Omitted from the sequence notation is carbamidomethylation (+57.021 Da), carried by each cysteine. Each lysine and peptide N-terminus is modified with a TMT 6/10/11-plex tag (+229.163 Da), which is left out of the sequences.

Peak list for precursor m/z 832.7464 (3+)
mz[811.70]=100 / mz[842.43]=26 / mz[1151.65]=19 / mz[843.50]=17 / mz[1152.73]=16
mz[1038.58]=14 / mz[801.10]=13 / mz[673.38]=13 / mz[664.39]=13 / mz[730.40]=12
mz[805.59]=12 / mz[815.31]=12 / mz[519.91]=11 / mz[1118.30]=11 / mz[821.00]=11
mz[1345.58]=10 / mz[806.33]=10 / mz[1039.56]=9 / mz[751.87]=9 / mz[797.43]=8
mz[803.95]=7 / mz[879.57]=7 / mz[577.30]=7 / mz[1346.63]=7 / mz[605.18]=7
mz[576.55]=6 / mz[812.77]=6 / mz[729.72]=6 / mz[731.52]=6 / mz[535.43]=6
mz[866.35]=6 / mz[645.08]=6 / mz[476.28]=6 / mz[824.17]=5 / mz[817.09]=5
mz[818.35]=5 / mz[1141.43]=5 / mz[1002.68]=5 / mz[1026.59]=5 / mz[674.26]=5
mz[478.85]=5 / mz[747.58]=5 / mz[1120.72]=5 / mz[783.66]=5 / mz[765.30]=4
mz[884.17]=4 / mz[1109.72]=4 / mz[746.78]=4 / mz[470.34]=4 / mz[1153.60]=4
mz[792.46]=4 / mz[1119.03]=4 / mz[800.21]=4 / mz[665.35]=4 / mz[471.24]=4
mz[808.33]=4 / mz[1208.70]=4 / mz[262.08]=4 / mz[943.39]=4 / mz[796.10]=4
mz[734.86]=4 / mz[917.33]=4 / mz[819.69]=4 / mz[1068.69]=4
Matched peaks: {"262.08": "y(2)", "476.28": "y(4)", "577.30": "y(5)", "664.39": "y(6)", "765.30": "y(7)", "879.57": "y(9)", "1026.59": "y(10)", "1141.43": "y(11)", "1345.58": "y(13)", "673.38": "y(13)++", "842.43": "b(6)", "1038.58": "b(8)", "519.91": "b(8)++", "1151.65": "b(9)", "1208.70": "b(10)", "1068.69": "b(19)++", "1118.30": "b(20)++", "665.35": "y(6) 13C", "843.50": "b(6) 13C", "1039.56": "b(8) 13C", "1152.73": "b(9) 13C", "1346.63": "y(13) 13C"}
Proposed peptides:
* QLEGGQPVIGFDM(+15.99)GGTSTDVSR, 99%
Mods: oxidation on M13
Monoisotopic mass: 2495.2165 Da
Backbone bonds with an ion: 13 of 21
Protein match: 5-oxoprolinase (Oplah, Q8K010)
Organism: Mus musculus

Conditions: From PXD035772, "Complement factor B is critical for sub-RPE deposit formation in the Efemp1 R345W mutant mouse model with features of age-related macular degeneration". The sample was sourced from Mus musculus. The peptides come from proteins digested with trypsin. Instrument: Orbitrap Fusion Lumos, CID. Expect fragment mass errors of up to 0.5 m/z.